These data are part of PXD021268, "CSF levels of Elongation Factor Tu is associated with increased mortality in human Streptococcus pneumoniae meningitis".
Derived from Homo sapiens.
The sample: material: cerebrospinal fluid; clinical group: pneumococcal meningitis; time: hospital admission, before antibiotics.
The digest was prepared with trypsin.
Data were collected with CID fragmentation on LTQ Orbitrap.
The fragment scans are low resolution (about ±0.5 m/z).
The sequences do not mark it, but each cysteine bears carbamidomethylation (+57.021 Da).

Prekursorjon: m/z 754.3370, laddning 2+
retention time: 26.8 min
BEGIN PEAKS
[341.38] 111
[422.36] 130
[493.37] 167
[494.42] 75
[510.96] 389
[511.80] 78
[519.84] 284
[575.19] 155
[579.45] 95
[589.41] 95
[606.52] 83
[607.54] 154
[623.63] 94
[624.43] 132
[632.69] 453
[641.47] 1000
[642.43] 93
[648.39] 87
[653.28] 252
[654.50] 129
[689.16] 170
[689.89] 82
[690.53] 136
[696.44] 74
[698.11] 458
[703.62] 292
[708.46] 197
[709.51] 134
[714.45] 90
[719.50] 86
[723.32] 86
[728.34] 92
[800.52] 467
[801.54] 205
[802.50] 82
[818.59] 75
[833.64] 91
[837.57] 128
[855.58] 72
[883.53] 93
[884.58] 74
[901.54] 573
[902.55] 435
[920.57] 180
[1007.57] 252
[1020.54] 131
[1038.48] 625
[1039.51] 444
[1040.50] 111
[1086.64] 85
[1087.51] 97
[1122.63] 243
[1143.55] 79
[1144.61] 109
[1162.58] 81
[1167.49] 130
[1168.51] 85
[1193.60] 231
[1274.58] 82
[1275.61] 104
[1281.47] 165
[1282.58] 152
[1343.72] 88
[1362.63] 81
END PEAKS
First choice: ILNEHTFCAGMSK, 0.99
Calculated monoisotopic mass: 1506.6959 Da; Matched intensity: 61%; Backbone bonds with an ion: 11 of 12; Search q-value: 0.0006; Observed mass: 1506.659 Da; Specificity: one end was not made by the enzyme; Residues the ladder does not order: S12-K13
Explained peaks:
BEGIN PEAKS
[341.38] 111 b3
[422.36] 130 y4
[493.37] 167 y5
[494.42] 75 y5 iso1
[510.96] 389 y9-H2O(2+)
[511.80] 78 none
[519.84] 284 y9(2+)
[575.19] 155 none
[579.45] 95 a5
[589.41] 95 b5-H2O
[606.52] 83 none
[607.54] 154 b5
[623.63] 94 none
[624.43] 132 none
[632.69] 453 none
[641.47] 1000 y11(2+)
[642.43] 93 none
[648.39] 87 none
[653.28] 252 y6
[654.50] 129 none
[689.16] 170 none
[689.89] 82 none
[690.53] 136 b6-H2O
[696.44] 74 none
[698.11] 458 y12(2+)
[703.62] 292 none
[708.46] 197 b6
[709.51] 134 none
[714.45] 90 none
[719.50] 86 none
[723.32] 86 none
[728.34] 92 none
[800.52] 467 y7
[801.54] 205 y7 iso1
[802.50] 82 none
[818.59] 75 none
[833.64] 91 none
[837.57] 128 b7-H2O
[855.58] 72 b7
[883.53] 93 y8-H2O
[884.58] 74 none
[901.54] 573 y8
[902.55] 435 none
[920.57] 180 none
[1007.57] 252 none
[1020.54] 131 y9-H2O
[1038.48] 625 y9
[1039.51] 444 y9 iso1
[1040.50] 111 none
[1086.64] 85 b9
[1087.51] 97 none
[1122.63] 243 none
[1143.55] 79 b10
[1144.61] 109 none
[1162.58] 81 none
[1167.49] 130 y10
[1168.51] 85 y10 iso1
[1193.60] 231 none
[1274.58] 82 b11
[1275.61] 104 none
[1281.47] 165 y11
[1282.58] 152 y11 iso1
[1343.72] 88 b12-H2O
[1362.63] 81 none
END PEAKS